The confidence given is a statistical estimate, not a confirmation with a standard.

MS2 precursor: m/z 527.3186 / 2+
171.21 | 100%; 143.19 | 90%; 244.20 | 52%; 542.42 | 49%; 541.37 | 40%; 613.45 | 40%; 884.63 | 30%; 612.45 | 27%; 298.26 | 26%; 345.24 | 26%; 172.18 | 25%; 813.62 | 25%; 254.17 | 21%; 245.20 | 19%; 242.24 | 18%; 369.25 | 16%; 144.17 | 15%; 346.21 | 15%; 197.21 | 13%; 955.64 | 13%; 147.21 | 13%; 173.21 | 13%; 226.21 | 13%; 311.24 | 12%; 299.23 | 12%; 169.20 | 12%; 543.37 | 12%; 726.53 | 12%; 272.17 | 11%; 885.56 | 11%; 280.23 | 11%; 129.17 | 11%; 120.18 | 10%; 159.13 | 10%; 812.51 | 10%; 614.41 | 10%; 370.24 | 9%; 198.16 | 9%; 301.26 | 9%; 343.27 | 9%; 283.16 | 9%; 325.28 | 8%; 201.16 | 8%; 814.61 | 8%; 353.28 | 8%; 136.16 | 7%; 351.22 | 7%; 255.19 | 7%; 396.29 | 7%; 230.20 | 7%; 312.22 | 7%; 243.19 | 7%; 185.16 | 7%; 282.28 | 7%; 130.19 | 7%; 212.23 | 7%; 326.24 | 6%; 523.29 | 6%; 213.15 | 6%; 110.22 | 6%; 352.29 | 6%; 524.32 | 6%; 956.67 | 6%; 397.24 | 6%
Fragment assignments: 147.21 is y1 +K, 244.20 is y2 +P, 345.24 is y3 +T, 541.37 is y5 +PV, 612.45 is y6 +A, 812.51 is y8 +SI, 171.21 is b2 +VA, 242.24 is b3 +A, 129.17 is y1-H2O, 226.21 is y2-H2O, 311.24 is b4-H2O, 143.19 is a2, 301.26 is a4
What it could be: {"VAASIAPVTPK": "high"}
PTMs: none
Formula: C48H84N12O14
Intensity explained: 40%
Cleavages seen: 7 of 10
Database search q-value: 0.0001
Protein match: Nucleolin 1 isoform X1 (LOC725047, A0A7M7G247)
Observed mass: 1052.623 Da
Order not shown by the fragments: V1-A2, S4-I5, P7-V8

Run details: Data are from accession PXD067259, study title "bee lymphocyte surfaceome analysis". Material from Apis mellifera was analysed. enzyme=trypsin. Spectra were recorded on Orbitrap Exploris 240 using HCD fragmentation. MS2 resolution: low (0.5 m/z tolerance).